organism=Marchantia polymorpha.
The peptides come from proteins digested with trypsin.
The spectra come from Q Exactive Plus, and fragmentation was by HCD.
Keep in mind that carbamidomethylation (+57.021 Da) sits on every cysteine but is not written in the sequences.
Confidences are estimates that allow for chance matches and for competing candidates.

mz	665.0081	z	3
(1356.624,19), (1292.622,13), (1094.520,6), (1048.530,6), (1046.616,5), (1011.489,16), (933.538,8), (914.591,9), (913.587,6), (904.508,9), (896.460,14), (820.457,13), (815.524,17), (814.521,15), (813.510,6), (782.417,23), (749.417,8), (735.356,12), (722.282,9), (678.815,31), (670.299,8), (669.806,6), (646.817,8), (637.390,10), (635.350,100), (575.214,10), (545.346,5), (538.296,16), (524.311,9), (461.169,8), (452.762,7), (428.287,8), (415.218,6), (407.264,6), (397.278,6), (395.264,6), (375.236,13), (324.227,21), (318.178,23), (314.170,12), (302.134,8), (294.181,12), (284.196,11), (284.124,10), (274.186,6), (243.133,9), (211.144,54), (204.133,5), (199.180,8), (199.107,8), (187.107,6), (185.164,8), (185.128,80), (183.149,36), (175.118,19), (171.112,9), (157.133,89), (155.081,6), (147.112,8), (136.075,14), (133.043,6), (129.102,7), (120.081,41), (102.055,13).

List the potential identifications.
ALEPILPTM[Oxidation]DNFPYTVR
Match confidence: confident, 99%
Lower-ranked matches: -

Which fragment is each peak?
635.350: y5
157.133: a2
185.128: b2
211.144: PI internal
120.081: imm(F)
183.149: PI-CO internal
678.815: y11++
318.178: y5++
782.417: y6
324.227: PIL internal
1356.624: y11
175.118: y1
538.296: y4
1011.489: y8
896.460: y7
136.075: imm(Y)
375.236: y3
102.055: imm(E)
1292.622: y11-CH4SO
314.170: b3
735.356: y12++
575.214: PTM[Oxidation]DN internal
637.390: b6
524.311: b5
243.133: LE internal
171.112: PT-CO internal
722.282: PTM[Oxidation]DNF internal
646.817: y11-CH4SO++
199.107: PT internal
461.169: PTM[Oxidation]D internal
670.299: y11-NH3++
1094.520: y9-CH4SO
274.186: y2
669.806: y11-H2O++

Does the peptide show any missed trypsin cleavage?
Missed cleavages: none.

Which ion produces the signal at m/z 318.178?
That peak, m/z 318.178, is y5++: the last 5 residues (PYTVR), charge 2+.

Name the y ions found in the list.
y1, y2, y3, y4, y5, y6, y7, y8, y11 and y12.

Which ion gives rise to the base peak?
The ion y5 accounts for m/z 635.350: the last 5 residues (PYTVR), charge 1+.